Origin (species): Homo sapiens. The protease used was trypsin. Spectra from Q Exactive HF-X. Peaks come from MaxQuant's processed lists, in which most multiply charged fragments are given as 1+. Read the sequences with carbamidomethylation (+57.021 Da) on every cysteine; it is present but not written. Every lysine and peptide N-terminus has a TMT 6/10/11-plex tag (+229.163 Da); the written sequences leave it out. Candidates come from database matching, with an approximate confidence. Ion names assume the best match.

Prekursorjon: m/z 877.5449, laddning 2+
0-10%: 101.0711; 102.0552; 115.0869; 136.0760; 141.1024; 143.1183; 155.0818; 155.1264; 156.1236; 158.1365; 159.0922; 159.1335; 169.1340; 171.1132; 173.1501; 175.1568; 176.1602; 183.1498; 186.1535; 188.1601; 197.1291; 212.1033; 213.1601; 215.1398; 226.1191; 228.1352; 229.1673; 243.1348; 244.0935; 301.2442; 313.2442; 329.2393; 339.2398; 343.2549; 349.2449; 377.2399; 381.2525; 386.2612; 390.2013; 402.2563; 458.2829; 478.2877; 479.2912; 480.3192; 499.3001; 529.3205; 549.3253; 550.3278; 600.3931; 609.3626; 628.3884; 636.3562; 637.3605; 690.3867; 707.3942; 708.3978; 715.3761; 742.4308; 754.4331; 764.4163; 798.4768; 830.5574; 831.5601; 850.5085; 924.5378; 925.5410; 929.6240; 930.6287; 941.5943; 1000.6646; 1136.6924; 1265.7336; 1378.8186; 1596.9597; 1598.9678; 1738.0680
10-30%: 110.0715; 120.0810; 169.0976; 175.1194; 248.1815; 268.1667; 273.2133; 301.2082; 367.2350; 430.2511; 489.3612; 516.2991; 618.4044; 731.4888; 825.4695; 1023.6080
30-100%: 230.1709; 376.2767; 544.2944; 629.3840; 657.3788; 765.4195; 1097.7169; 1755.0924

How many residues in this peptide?
12 residues.

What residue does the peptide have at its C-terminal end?
K, that is, lysine.

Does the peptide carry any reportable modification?
Nope.

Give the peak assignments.
  376.28 y1 +K
  489.36 y2 +I
  618.40 y3 +E
  731.49 y4 +I
  830.56 y5 +V
  929.62 y6 +V
  1000.66 y7 +A
  1097.72 y8 +P
  301.21 b1 +A
  430.25 b2 +E
  544.29 b3 +N
  657.38 b4 +I
  754.43 b5 +P
  825.47 b6 +A
  924.54 b7 +V
  1023.61 b8 +V
  1136.69 b9 +I
  1265.73 b10 +E
  1378.82 b11 +I
  600.39 y3-H2O
  273.21 a1
  402.26 a2
  516.30 a3
  629.38 a4
  141.10 int. PA-CO
  143.12 int. AV-CO
  169.10 int. PA
  171.11 int. AV
  213.16 int. VI
  215.14 int. IE-CO
  228.14 int. NI
  243.13 int. IE
  244.09 int. EN
  268.17 int. PAV
  367.24 int. PAVV
  381.25 int. IPAV
  480.32 int. PAVVI
  609.36 int. PAVVIE
  102.06 imm. E
  230.17 tag ion

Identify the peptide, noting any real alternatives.
AENIPAVVIEIK
Match confidence: secure, 99%

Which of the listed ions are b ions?
b1, b2, b3, b4, b5, b6, b7, b8, b9, b10 and b11.